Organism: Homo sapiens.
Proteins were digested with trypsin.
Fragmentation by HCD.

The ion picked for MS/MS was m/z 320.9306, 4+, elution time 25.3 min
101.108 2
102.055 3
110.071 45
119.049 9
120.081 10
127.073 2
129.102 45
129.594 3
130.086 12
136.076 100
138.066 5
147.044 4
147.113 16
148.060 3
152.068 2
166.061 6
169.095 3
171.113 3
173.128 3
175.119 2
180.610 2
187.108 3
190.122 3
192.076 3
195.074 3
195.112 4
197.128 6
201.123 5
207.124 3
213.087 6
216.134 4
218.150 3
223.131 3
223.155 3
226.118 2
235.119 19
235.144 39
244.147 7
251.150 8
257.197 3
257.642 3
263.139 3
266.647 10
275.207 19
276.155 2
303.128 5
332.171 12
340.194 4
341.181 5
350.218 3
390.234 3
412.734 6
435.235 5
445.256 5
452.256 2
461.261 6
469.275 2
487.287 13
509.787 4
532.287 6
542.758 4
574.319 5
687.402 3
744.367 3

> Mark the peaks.
147.11: y1+ +K
275.21: y2+ +K
390.23: y3+ +D
487.29: y4+ +P
244.15: y4++
574.32: y5+ +S
687.40: y6+ +L
412.73: y7++ +H
461.26: y8++ +P
509.79: y9++ +P
340.19: y9+++
263.14: b2+ +YV
129.10: y1-H2O+
130.09: y1-NH3+
257.20: y2-H2O+
129.59: y2-NH3++
187.11: y3-NH3++
469.28: y4-H2O+
452.26: y8-H2O++
235.14: a2+
173.13: internal LS-CO
195.11: internal PP
197.13: internal VP
201.12: internal LS
207.12: internal PH-CO
213.09: internal PD
223.16: internal HL-CO
235.12: internal PH
251.15: internal HL
332.17: internal PPH
341.18: internal PDK
435.24: internal PHLS
445.26: internal PPHL
532.29: internal PPHLS
101.11: imm K
110.07: imm H
136.08: imm Y

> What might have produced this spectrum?
YVPPHLSPDKK 99%

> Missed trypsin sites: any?
The chain stayed uncut after K10, which makes 1.